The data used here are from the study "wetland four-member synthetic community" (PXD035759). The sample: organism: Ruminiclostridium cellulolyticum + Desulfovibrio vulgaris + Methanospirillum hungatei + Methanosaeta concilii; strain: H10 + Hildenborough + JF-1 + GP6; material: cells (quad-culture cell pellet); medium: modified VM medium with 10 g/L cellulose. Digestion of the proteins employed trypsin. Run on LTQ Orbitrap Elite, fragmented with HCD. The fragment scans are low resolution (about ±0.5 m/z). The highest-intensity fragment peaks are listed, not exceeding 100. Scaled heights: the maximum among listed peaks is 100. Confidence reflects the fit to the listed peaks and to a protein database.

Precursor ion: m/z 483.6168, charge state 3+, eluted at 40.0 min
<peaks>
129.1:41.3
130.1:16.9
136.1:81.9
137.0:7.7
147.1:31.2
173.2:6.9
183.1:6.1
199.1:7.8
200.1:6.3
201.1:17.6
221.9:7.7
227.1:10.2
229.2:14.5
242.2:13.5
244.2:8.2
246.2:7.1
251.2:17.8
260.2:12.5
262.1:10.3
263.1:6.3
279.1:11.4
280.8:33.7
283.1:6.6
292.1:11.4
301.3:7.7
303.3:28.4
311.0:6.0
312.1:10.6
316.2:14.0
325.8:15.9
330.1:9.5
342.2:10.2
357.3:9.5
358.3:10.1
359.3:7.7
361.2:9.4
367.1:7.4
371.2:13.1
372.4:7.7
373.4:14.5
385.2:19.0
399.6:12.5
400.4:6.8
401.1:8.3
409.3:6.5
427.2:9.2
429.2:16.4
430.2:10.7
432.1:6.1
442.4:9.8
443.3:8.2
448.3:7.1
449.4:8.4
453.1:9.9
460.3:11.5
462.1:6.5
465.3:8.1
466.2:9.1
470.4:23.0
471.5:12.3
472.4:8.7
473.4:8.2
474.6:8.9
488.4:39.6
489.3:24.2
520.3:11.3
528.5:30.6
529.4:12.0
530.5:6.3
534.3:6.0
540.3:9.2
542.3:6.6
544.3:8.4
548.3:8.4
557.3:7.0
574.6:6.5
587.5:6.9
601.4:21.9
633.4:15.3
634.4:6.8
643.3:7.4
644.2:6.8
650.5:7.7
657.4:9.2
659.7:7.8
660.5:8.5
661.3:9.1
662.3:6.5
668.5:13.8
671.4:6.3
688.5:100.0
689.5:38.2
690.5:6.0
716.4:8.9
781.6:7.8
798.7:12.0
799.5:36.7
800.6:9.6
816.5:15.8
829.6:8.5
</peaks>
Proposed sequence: LKEVYQSIDLIK (almost certain)
Calculated monoisotopic mass: 1447.8286 Da; Cleavages seen: 10 of 11; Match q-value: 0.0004; Organism: Ruminiclostridium cellulolyticum; Order not shown by the fragments: K2-E3
Labelled peaks: [(129.1, "y1-H2O+"), (136.1, "immonium Y"), (147.1, "y1+"), (242.2, "b2+ or y2-H2O+"), (260.2, "y2+"), (371.2, "b3+"), (373.4, "y3+"), (470.4, "b4+"), (488.4, "y4+"), (601.4, "y5+"), (633.4, "b5+"), (634.4, "b5+ 13C"), (668.5, "y11++"), (671.4, "y6-NH3+"), (688.5, "y6+"), (689.5, "y6+ 13C"), (816.5, "y7+")]